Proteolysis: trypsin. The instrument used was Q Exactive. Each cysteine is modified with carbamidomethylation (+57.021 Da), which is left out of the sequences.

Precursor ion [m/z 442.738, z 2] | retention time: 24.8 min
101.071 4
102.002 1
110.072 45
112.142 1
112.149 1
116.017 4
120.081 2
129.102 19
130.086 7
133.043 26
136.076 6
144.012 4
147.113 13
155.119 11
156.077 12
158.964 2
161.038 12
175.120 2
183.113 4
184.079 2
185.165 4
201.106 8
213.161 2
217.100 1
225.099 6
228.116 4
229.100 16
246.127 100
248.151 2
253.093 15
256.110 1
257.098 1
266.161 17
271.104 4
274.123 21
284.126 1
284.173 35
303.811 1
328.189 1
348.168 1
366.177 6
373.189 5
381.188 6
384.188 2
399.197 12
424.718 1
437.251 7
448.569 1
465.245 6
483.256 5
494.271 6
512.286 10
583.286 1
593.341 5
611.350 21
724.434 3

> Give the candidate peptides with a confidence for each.
CLVLDHK - confident, 99%

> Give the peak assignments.
y1 at 147.113, y2 at 284.173, y3 at 399.197, y4 at 512.286, y5 at 611.350, y6 at 724.434, b2 at 274.123, b3 at 373.189, y1-H2O at 129.102, y1-NH3 at 130.086, y2-H2O at 266.161, y3-H2O at 381.188, y4-H2O at 494.271, y5-H2O at 593.341, b2-H2O at 256.110, b5-H2O at 583.286, a1 at 133.043, a2 at 246.127, int(LV-CO) at 185.165, int(LV) at 213.161, int(DH-CO) at 225.099, int(DH) at 253.093, int(VLD) at 328.189, int(LDH) at 366.177, int(VLDH) at 465.245, imm(H) at 110.072